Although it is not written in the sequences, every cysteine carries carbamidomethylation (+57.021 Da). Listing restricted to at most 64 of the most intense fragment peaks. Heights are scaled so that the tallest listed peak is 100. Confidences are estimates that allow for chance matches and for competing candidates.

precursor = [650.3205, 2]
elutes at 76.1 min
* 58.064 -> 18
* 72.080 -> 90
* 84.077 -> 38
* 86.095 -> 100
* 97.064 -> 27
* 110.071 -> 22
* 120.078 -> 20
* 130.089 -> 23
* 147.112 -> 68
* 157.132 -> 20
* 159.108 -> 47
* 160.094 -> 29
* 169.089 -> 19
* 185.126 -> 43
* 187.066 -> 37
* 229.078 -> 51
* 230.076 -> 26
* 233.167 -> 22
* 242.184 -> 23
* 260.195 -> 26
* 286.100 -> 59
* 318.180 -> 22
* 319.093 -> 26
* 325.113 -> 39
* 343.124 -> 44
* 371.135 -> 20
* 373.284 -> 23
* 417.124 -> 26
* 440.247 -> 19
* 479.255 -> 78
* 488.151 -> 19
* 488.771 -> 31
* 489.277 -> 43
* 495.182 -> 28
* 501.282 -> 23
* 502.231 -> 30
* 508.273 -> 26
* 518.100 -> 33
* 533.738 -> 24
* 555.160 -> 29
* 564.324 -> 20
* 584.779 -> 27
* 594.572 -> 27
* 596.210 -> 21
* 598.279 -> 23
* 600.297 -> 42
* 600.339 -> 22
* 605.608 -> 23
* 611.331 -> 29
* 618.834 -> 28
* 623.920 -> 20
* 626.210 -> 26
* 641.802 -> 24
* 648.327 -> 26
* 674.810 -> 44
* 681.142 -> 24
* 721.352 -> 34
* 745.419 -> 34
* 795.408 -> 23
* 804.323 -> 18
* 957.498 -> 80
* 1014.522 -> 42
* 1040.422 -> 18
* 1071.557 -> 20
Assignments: 147.112 y1 +K, 260.195 y2 +L, 373.284 y3 +L, 745.419 y6 +WEG, 957.498 y8 +PD, 479.255 y8++, 1014.522 y9 +G, 1071.557 y10 +G, 229.078 b2 +(ac)-AD, 286.100 b3 +G, 343.124 b4 +G, 1040.422 b10, 130.089 y1-NH3, 242.184 y2-H2O, 584.779 y11-H2O++, 325.113 b4-H2O, 641.802 parent-NH3++, 230.076 internal DGG, 86.095 imm(L/I)
Best candidate: (ac)-ADGGPDWEGLLK, 0.90
Formula: C58H86N14O20 | Precursor error: +9.4 ppm | Intensity explained: 39% | Bond coverage: 7 of 11 | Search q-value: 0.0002 | Order not shown by the fragments: A1-D2, P5-D6, W7-G9

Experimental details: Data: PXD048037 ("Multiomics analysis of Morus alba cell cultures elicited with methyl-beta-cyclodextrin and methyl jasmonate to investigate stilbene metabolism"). Source organism: Morus alba. Recorded for this sample: material: suspension culture cells; extract: total protein, phenol extraction, tryptic digest; time: 48 h. The proteins were cleaved with trypsin. For these measurements the instrument was 6550 iFunnel Q-TOF LC/MS and fragmentation was done by CID.